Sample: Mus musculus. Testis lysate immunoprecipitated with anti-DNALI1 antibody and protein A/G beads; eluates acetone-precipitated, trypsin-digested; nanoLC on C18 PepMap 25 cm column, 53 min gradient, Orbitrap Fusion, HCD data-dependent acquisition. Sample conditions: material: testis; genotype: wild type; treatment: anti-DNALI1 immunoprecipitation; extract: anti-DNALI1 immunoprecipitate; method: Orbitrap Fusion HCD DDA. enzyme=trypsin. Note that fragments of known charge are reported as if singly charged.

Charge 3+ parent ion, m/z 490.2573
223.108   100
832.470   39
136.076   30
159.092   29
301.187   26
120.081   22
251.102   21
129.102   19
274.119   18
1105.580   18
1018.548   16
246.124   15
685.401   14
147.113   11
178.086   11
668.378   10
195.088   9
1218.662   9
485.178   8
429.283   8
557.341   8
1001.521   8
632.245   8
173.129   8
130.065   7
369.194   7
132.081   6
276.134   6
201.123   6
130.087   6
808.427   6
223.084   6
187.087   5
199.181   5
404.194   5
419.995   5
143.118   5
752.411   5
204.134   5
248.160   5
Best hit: SYLSWFQQKPGK [very strong, 99%]
Mass error: -0.7 ppm; Explained intensity: 83%; Peptide ends: one end was not made by the enzyme
What each peak is:
m/z 147.11: y1
m/z 204.13: y2
m/z 301.19: y3
m/z 429.28: y4
m/z 557.34: y5
m/z 685.40: y6
m/z 832.47: y7
m/z 1018.55: y8
m/z 1105.58: y9
m/z 1218.66: y10
m/z 251.10: b2
m/z 129.10: y1-H2O
m/z 130.09: y1-NH3
m/z 668.38: y6-NH3
m/z 1001.52: y8-NH3
m/z 223.11: a2
m/z 173.13: internal-LS-CO
m/z 201.12: internal-LS
m/z 246.12: internal-SW-CO
m/z 274.12: internal-SW
m/z 276.13: internal-FQ
m/z 404.19: internal-FQQ
m/z 120.08: Imm-F
m/z 136.08: Imm-Y
m/z 159.09: Imm-W